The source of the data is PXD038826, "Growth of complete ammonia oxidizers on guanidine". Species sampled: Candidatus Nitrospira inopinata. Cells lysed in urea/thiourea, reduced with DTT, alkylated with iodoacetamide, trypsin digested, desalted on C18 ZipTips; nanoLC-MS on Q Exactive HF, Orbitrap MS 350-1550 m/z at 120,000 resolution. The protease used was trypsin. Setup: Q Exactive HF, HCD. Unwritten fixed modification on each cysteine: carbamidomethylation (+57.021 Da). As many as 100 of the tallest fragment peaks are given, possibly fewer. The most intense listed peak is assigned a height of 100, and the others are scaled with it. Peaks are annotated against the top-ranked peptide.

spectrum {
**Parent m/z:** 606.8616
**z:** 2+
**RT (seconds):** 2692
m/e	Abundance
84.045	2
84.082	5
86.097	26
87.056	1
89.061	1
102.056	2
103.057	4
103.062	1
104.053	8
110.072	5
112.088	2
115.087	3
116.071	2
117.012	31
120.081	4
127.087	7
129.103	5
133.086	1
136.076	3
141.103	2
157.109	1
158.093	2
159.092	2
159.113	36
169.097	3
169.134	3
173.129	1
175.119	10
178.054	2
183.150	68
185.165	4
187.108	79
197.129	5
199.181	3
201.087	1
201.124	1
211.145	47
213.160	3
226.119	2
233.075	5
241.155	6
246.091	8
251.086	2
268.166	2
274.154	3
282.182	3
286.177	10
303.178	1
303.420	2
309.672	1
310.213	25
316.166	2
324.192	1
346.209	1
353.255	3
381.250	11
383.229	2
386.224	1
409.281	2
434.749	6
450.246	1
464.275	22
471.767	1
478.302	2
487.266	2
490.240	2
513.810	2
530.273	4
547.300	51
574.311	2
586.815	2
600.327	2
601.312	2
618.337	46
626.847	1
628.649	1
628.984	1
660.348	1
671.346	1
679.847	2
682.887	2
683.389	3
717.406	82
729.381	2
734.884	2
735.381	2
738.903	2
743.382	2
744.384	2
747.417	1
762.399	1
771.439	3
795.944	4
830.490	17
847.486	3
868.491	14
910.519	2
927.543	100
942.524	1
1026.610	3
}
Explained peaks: 175.119 is y1 | 303.178 is y3 | 450.246 is y4 | 547.300 is y5 | 618.337 is y6 | 309.672 is y6^2 | 717.406 is y7 | 830.490 is y8 | 927.543 is y9 | 464.275 is y9^2 | 1026.610 is y10 | 513.810 is y10^2 | 187.108 is b2 | 286.177 is b3 | 383.229 is b4 | 157.109 is y1-18 | 158.093 is y1-17 | 530.273 is y5-17 | 601.312 is y6-17 | 910.519 is y9-17 | 169.097 is b2-18 | 268.166 is b3-18 | 478.302 is b5-18 | 159.113 is a2 | 169.134 is internal VP-28 | 183.150 is internal PI-28 | 185.165 is internal IV-28 | 197.129 is internal VP | 211.145 is internal PI | 213.160 is internal IV | 310.213 is internal VPI | 316.166 is internal APF | 381.250 is internal PIVA | 409.281 is internal VVPI | 86.097 is immonium L/I | 112.088 is immonium R-17 | 120.081 is immonium F
Proposed peptides: {"SVVPIVAPFAGR": "99%"}
Mass error: +4.9 ppm | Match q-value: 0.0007 | Source protein: Putative Heavy metal efflux system, membrane fusion protein (NITINOP_2329, A0A0S4KTE6) | Taxon: Candidatus Nitrospira | Neutral mass: 1211.709 Da | Residues whose order the peaks leave open: S1-V2, A10-G11